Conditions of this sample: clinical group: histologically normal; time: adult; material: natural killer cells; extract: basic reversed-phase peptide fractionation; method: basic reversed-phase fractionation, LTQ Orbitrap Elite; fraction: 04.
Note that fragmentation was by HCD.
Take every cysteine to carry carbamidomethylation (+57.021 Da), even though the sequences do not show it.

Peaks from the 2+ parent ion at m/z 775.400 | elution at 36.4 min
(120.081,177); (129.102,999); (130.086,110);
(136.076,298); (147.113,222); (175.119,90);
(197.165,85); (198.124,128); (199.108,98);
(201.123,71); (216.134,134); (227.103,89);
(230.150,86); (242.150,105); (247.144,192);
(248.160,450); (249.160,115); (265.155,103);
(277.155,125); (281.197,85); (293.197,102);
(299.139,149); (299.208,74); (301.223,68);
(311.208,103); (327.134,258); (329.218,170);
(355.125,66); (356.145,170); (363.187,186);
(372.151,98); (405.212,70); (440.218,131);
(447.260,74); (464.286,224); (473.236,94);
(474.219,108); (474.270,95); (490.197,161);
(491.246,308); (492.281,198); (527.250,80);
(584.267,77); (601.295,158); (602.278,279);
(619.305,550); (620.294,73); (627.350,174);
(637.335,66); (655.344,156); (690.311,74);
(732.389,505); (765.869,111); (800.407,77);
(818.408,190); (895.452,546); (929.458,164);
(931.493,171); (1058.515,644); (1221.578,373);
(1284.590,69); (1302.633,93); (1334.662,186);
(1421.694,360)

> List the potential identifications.
KSLYYYIQQDTK
Confidence in the match: near certain

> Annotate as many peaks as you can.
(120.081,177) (?); (129.102,999) (y(1)-H2O); (130.086,110) (y(1)-NH3);
(136.076,298) (Imm-Y); (147.113,222) (y(1)); (175.119,90) (?);
(197.165,85) (?); (198.124,128) (b(2)-H2O); (199.108,98) (b(2)-NH3);
(201.123,71) (int SL); (216.134,134) (b(2)); (227.103,89) (?);
(230.150,86) (y(2)-H2O); (242.150,105) (int IQ); (247.144,192) (?);
(248.160,450) (y(2)); (249.160,115) (int LY-CO); (265.155,103) (?);
(277.155,125) (int LY); (281.197,85) (?); (293.197,102) (?);
(299.139,149) (int YY-CO); (299.208,74) (?); (301.223,68) (a(3));
(311.208,103) (b(3)-H2O); (327.134,258) (int YY); (329.218,170) (b(3));
(355.125,66) (?); (356.145,170) (?); (363.187,186) (y(3));
(372.151,98) (int QQD); (405.212,70) (int YIQ); (440.218,131) (int LYY);
(447.260,74) (?); (464.286,224) (a(4)); (473.236,94) (y(4)-H2O);
(474.219,108) (y(4)-NH3); (474.270,95) (b(4)-H2O); (490.197,161) (int YYY);
(491.246,308) (y(4)); (492.281,198) (b(4)); (527.250,80) (int SLYY);
(584.267,77) (?); (601.295,158) (y(5)-H2O); (602.278,279) (y(5)-NH3);
(619.305,550) (y(5)); (620.294,73) (?); (627.350,174) (a(5));
(637.335,66) (b(5)-H2O); (655.344,156) (b(5)); (690.311,74) (?);
(732.389,505) (y(6)); (765.869,111) (?); (800.407,77) (?);
(818.408,190) (b(6)); (895.452,546) (y(7)); (929.458,164) (?);
(931.493,171) (b(7)); (1058.515,644) (y(8)); (1221.578,373) (y(9));
(1284.590,69) (?); (1302.633,93) (b(10)); (1334.662,186) (y(10));
(1421.694,360) (y(11))